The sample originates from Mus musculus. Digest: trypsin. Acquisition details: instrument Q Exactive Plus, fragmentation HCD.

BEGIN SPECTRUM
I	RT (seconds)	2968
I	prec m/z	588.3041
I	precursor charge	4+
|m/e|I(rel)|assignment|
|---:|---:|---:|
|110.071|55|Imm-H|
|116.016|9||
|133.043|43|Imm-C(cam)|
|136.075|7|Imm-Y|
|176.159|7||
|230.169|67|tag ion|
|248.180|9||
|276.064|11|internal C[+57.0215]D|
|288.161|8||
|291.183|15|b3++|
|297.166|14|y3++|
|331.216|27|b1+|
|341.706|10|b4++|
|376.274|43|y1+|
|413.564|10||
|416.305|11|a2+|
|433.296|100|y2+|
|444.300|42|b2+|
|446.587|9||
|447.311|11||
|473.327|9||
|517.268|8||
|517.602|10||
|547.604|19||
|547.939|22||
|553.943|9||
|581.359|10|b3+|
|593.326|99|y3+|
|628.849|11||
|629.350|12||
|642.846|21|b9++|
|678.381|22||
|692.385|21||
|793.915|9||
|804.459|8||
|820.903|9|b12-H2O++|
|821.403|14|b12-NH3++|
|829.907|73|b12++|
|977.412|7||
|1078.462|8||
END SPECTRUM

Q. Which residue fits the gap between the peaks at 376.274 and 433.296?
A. The peaks are 57.022 apart, matching glycine (G) with residue mass 57.021.

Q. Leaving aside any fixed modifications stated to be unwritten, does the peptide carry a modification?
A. Yes. Reportable: a TMT 6/10/11-plex tag on the N-terminus, carbamidomethylation on C11, carbamidomethylation on C14 and a TMT 6/10/11-plex tag on K16.

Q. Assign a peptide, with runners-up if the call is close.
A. [+229.1629]-TIHTGERPYVC[+57.0215]DVC[+57.0215]GK[+229.1629] (confidence 99%)

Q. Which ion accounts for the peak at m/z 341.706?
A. The peak at m/z 341.706 is the ion b4++, which here means the first 4 residues (TIHT), charge 2+.